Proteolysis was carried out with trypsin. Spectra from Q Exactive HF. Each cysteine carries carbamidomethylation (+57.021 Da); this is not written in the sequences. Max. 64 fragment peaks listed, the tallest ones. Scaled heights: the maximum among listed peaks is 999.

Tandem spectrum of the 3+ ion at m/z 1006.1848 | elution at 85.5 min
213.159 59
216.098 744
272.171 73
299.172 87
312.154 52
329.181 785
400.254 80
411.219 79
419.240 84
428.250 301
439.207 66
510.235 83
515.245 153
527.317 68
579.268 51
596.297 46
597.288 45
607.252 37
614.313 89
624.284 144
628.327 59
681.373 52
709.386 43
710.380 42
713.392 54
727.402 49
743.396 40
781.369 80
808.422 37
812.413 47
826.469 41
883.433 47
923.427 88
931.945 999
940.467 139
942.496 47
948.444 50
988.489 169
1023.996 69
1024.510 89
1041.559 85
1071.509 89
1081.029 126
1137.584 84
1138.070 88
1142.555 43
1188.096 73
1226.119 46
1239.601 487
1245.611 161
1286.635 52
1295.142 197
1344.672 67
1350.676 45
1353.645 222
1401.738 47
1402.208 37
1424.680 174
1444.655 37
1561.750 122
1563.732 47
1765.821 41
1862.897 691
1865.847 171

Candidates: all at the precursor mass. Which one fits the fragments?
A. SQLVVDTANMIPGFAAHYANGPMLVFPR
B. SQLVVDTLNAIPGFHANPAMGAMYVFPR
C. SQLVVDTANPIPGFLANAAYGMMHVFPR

Answer: B
Totals of matched b and y ions: 12 for A, 29 for B and 12 for C.

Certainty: 0.90
Assignments:
  931.945 y17^2
  329.181 b3
  216.098 b2
  1862.897 y17
  1239.601 y11
  428.250 b4
  1353.645 y12
  1295.142 y24^2
  1424.680 y13
  988.489 y18^2
  1245.611 y23^2
  624.284 int. PGFHAN
  940.467 y8
  1081.029 y20^2
  1561.750 y14
  1071.509 y9
  299.172 int. LNA
  1041.559 b10
  1137.584 y21^2
  419.240 y3
  781.369 y14^2
  400.254 a4
  411.219 b4-17
  272.171 y2
  1188.096 y22^2
  1023.996 y19^2
  527.317 b5
  1344.672 y25^2
  439.207 int. PGFH
  213.159 int. LV
  312.154 b3-17
  1286.635 y24-17^2
  681.373 y5
  812.413 y6
  1142.555 y10
  1765.821 y16
  743.396 b7